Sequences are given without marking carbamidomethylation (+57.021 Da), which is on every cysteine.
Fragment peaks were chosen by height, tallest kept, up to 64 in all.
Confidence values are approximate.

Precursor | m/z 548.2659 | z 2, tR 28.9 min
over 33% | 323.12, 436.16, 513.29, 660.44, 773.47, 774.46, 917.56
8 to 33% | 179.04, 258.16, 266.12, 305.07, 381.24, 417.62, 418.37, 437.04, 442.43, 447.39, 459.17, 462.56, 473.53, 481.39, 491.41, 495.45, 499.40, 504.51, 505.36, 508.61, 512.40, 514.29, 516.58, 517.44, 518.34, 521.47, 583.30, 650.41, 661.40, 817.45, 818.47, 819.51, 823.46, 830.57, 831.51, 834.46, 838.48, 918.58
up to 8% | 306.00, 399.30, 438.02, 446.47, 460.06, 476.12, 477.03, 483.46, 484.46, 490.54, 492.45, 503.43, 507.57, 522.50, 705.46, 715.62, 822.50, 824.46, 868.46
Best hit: RTPSAFLGSC, confident, 99%
Modifications: only the fixed ones | Monoisotopic mass: 1094.5179 Da | Error: -0.6 ppm | Explained intensity: 54% | Precursor neutral mass: 1094.517 Da
Marked peaks:
773.47  b7
660.44  b6
774.46  b7 iso1
917.56  b9
513.29  b5
436.16  y4
323.12  y3
830.57  b8
179.04  y1
661.40  b6 iso1
918.58  b9 iso1
266.12  y2
583.30  y5
831.51  b8 iso1
838.48  y8
437.04  y4 iso1
258.16  b2
514.29  b5 iso1

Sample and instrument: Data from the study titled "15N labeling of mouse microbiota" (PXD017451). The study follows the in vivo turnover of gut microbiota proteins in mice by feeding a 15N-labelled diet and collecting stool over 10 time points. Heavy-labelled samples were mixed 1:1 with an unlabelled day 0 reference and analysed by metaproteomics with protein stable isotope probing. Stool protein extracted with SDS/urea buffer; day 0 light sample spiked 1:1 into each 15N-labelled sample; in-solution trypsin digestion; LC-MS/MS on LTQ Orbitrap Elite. Conditions of this sample: organism: Mus musculus gut microbiota; material: stool; treatment: 15N-labelled diet; mixture: labelled sample plus unlabelled day 0 reference. Digestion was done with trypsin. Setup: LTQ Orbitrap Elite, CID. The fragment scans are low resolution (about ±0.5 m/z).